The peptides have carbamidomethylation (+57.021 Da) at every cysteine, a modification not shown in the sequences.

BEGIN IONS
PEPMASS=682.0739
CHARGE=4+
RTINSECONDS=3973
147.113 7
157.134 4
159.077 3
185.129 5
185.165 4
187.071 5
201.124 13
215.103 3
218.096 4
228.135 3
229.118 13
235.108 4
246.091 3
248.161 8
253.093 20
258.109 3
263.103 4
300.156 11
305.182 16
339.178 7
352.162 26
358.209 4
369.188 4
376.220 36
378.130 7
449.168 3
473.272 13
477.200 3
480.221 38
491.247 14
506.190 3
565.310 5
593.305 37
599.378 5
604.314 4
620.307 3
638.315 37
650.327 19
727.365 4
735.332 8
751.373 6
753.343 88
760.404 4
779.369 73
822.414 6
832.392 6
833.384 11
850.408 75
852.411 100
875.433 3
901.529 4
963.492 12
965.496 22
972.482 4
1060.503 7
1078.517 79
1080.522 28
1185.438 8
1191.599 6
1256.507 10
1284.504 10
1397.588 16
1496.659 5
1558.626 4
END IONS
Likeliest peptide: NMITGAAQMDGGVLVVSAPDGVMPQTK with a calcium ion in place of two protons (+37.947 Da) (unlocalised)
Reliability: possible
Observed mass: 2724.266 Da
Fragment ions: 147.113 -> y(1)+ | 218.096 -> a(2)+ | 228.135 -> y(4)-H2O++ | 246.091 -> b(2)+ | 248.161 -> y(2)+ | 358.209 -> y(3)-H2O+ | 376.220 -> y(3)+ | 473.272 -> y(4)+ | 604.314 -> y(5)+ | 760.404 -> y(7)+ | 875.433 -> y(8)+ | 972.482 -> y(9)+ | 1060.503 -> y(21)-H2O++ | 1185.438 -> b(12)+ | 1256.507 -> a(13)+ | 1284.504 -> b(13)+ | 1397.588 -> b(14)+ | 1496.659 -> b(15)+

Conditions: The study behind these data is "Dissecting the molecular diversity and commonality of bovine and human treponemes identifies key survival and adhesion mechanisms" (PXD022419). Recorded for this sample: organism: Treponema phagedenis; material: cell pellet. Digestion of the proteins employed trypsin. Instrument: Q Exactive.